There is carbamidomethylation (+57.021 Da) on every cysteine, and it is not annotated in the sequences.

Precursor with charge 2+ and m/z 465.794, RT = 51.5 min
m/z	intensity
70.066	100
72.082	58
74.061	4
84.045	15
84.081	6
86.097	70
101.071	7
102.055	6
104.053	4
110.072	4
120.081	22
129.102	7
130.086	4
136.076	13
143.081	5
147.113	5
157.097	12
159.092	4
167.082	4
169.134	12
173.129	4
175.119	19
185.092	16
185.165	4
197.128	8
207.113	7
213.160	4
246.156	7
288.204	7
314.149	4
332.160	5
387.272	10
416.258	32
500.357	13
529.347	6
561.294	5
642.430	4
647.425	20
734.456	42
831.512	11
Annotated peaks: 175.119: y1; 288.204: y2; 387.272: y3; 500.357: y4; 647.425: y5; 734.456: y6; 831.512: y7; 416.258: y7^2; 197.128: b2; 169.134: a2; 157.097: internal PS-28; 167.082: internal PS-18; 185.092: internal PS; 185.165: internal LV-28; 213.160: internal LV; 314.149: internal PSF-18; 332.160: internal PSF; 70.066: imm. P; 72.082: imm. V; 86.097: imm. L/I; 120.081: imm. F
Proposed sequence: VPSFLVIR [99%]
Formula: C45H75N11O10; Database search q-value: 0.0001; Order taken from the database: none

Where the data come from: Digestion enzyme: trypsin. Fragmentation: HCD.